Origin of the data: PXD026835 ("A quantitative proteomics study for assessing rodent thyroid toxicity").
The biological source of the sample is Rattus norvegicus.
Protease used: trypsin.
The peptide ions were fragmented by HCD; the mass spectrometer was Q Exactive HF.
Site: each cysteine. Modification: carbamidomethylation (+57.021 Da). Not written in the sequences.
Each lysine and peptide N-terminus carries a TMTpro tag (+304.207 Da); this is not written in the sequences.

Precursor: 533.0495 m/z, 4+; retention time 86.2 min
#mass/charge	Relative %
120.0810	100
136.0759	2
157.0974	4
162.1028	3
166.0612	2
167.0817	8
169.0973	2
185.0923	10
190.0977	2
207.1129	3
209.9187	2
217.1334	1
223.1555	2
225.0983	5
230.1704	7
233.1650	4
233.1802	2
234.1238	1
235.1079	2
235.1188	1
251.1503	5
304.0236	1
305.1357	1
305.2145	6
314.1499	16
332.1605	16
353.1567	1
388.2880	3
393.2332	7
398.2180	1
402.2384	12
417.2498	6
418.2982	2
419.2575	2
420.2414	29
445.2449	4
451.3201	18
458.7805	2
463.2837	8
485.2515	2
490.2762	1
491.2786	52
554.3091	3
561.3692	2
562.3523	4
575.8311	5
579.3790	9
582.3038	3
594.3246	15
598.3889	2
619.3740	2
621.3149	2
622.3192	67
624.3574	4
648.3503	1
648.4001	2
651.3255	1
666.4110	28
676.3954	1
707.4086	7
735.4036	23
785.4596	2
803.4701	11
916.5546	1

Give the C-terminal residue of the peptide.
It is lysine (K).

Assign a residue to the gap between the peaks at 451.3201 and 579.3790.
The peaks are 128.0589 apart, matching glutamine (Q) with residue mass 128.0586.

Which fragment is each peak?
* 451.32 = y_1 +K
* 579.38 = y_2 +Q
* 666.41 = y_3 +S
* 803.47 = y_4 +H
* 402.24 = y_4²⁺
* 916.55 = y_5 +I
* 458.78 = y_5²⁺
* 575.83 = y_7²⁺ +SF
* 624.36 = y_8²⁺ +P
* 420.24 = b_1 +D
* 491.28 = b_2 +A
* 622.32 = b_3 +M
* 735.40 = b_4 +L
* 561.37 = y_2-H2O
* 562.35 = y_2-NH3
* 648.40 = y_3-H2O
* 785.46 = y_4-H2O
* 393.23 = y_4-H2O²⁺
* 463.28 = a_2
* 594.32 = a_3
* 707.41 = a_4
* 157.10 = internal-PS-CO
* 167.08 = internal-PS-H2O
* 185.09 = internal-PS
* 207.11 = internal-SF-CO
* 223.16 = internal-IH-CO
* 225.10 = internal-HS
* 235.11 = internal-SF
* 251.15 = internal-IH
* 314.15 = internal-FPS-H2O
* 332.16 = internal-FPS
* 353.16 = internal-HSQ
* 398.22 = internal-FIH
* 445.24 = internal-LFPS
* 485.25 = internal-SFIH
* 582.30 = internal-PSFIH
* 120.08 = imm F
* 305.21 = intact tag

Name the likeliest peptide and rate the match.
* DAMLFPSFIHSQK - 99%

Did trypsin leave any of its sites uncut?
Zero missed sites.

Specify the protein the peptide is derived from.
Catalase (Cat, P04762), residues 157 to 169.